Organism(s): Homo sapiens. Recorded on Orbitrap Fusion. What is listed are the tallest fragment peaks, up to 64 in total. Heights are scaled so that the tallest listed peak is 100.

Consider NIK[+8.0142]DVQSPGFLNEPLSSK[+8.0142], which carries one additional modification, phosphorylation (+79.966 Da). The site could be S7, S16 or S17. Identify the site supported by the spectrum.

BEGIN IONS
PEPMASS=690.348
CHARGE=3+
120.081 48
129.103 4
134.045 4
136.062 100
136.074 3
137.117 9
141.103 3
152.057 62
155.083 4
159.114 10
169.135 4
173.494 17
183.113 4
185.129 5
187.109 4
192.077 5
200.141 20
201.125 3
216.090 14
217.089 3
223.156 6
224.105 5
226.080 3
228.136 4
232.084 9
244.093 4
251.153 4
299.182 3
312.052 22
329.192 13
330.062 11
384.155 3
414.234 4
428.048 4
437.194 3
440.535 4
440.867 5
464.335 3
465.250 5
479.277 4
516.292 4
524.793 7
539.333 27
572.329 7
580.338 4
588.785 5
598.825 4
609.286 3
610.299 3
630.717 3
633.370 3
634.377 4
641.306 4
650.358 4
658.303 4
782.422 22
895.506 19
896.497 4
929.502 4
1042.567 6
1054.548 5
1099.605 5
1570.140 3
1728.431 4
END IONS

The site is S7, that is, NIK[+8.0142]DVQS[+79.9663]PGFLNEPLSSK[+8.0142]. For y5 at 539.333, y7 at 782.422 and y8 at 895.506, S7 gives a match and placement on S16 gives none. With the modification on S7 there is a fit to y5 at 539.333, y7 at 782.422 and y8 at 895.506; with it on S17 there is not.

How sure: high, 99%
Interpreted peaks: 120.081 immonium F, 137.117 y1-H2O, 200.141 a2, 228.136 b2, 329.192 y3, 437.194 b7++, 465.250 b9-H3PO4++, 479.277 b4, 539.333 y5, 598.825 y11++, 650.358 y6-H2O, 782.422 y7, 895.506 y8, 896.497 y8 13C, 929.502 b9-H3PO4, 1042.567 y9, 1099.605 y10